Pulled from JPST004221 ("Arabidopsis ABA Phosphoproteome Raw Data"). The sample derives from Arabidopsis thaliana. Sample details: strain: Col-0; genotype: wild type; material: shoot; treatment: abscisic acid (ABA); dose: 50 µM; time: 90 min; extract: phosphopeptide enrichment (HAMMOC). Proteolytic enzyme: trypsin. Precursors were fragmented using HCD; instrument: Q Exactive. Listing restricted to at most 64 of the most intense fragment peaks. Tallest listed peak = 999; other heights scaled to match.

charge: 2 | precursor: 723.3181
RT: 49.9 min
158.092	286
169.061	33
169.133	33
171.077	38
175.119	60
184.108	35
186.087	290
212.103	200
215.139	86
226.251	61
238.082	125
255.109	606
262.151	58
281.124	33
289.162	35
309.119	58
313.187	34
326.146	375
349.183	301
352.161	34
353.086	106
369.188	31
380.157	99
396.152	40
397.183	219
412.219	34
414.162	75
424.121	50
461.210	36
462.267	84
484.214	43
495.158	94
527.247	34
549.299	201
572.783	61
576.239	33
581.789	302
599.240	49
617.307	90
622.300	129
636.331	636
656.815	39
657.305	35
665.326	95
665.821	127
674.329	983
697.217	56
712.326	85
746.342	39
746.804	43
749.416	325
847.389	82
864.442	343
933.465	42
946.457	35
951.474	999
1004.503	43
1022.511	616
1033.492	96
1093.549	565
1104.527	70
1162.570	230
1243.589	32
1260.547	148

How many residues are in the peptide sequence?
It has 14 residues.

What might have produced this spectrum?
NAS[Phospho]AASDISSISSR
Match confidence: 0.99

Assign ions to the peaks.
158.092 → a2
169.061 → b2-NH3
175.119 → y1
186.087 → b2
255.109 → b3-H3PO4
262.151 → y2
326.146 → b4-H3PO4
349.183 → y3
353.086 → b3
397.183 → b5-H3PO4
424.121 → b4
462.267 → y4
484.214 → b6-H3PO4
495.158 → b5
549.299 → y5
581.789 → y12-H3PO4^2+
599.240 → b7-H3PO4
617.307 → y13-H3PO4^2+
636.331 → y6
674.329 → precursor-H3PO4^2+
697.217 → b7
712.326 → b8-H3PO4
749.416 → y7
864.442 → y8
933.465 → y9-H2O
951.474 → y9
1004.503 → y10-H2O
1022.511 → y10
1093.549 → y11
1162.570 → y12-H3PO4
1260.547 → y12

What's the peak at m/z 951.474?
The ion at m/z 951.474 is y9, corresponding to the last 9 residues (SDISSISSR), charge 1+.

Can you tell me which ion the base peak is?
The signal at m/z 951.474 corresponds to y9, namely the last 9 residues (SDISSISSR), charge 1+.

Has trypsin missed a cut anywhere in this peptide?
None.

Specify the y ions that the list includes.
y1, y2, y3, y4, y5, y6, y7, y8, y9, y10, y11 and y12.